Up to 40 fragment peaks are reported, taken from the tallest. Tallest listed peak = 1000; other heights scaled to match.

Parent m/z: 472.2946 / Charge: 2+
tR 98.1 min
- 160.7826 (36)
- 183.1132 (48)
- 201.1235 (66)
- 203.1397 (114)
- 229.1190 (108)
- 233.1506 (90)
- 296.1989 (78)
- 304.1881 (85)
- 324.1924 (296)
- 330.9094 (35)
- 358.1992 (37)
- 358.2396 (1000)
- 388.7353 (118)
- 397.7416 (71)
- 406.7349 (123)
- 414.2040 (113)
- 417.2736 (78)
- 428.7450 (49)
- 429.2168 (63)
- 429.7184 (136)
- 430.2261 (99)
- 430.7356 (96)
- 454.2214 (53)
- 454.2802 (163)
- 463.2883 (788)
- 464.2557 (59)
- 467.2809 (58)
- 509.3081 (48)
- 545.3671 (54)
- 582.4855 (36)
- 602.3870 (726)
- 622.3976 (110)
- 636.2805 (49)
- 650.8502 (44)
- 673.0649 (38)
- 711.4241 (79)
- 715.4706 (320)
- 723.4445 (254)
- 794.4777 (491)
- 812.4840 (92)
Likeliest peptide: EVIGKITAL
How sure: confident
Mods: none
Formula: C43H78N10O13
Calculated mass: 942.5750 Da
Precursor mass error: -0.4 ppm
Share of listed intensity explained: 73%
Cleavages seen: 7 of 8
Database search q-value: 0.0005
Protein match: Centromere/kinetochore protein zw10 homolog (ZW10, O43264)
Measured neutral mass: 942.575 Da
Labelled peaks:
201.1235	a2
203.1397	y2
229.1190	b2
304.1881	y3
324.1924	b3-H2O
358.2396	y7++
397.7416	b8-H2O++
417.2736	y4
463.2883	p-H2O++
509.3081	b5-H2O
545.3671	y5
602.3870	y6
622.3976	b6-H2O
715.4706	y7
723.4445	b7-H2O
794.4777	b8-H2O
812.4840	b8

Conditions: organism=Homo sapiens. Conditions of this sample: material: peripheral blood mononuclear cells; clinical group: acute myeloid leukemia; extract: HLA-bound peptides (immunoprecipitation). Note that the peptides were measured with no protease digestion. The fragmentation method was CID.